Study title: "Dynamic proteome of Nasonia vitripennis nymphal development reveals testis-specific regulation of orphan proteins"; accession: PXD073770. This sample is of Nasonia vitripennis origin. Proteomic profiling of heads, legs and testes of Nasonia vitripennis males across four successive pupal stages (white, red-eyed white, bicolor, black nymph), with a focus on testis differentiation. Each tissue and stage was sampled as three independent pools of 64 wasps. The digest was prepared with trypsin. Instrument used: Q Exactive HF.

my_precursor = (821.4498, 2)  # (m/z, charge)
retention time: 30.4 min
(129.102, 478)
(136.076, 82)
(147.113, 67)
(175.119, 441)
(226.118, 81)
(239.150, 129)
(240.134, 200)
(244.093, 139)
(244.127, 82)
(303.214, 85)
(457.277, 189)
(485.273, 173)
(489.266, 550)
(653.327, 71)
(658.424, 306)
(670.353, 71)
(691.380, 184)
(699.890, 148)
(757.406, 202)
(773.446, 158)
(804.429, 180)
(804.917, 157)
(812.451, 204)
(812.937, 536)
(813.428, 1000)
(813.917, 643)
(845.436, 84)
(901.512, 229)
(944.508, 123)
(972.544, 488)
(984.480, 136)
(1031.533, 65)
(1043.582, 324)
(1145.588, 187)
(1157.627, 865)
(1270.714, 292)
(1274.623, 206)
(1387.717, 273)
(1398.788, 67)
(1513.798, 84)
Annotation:
175.119,y1 +R
303.214,y2 +K
658.424,y5 +ELI
773.446,y6 +D
901.512,y7 +Q
972.544,y8 +A
1043.582,y9 +A
1157.627,y10 +N
1270.714,y11 +I
699.890,y12++ +Q
1513.798,y13 +D
757.406,y13++
244.127,b2 +KD
485.273,b4 +QI
670.353,b6 +NA
984.480,b9 +AQD
691.380,y12-NH3++
226.118,b2-H2O
653.327,b6-NH3
457.277,a4
812.451,p-H2O++
812.937,p-NH3++
244.093,int. DQ
Assignment: KDQINAAQDELIKR
Estimated confidence: 99%
PTMs: none
Formula: C69H120N22O24
Intensity explained: 55%
Bonds covered: 11 of 13
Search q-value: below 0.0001
Source protein: Fructose-bisphosphate aldolase (100118253, A0A7M7Q3V4)
Residues: 320-333
Protein's organism: Nasonia vitripennis
Observed mass: 1640.885 Da
Order taken from the database: E10-I12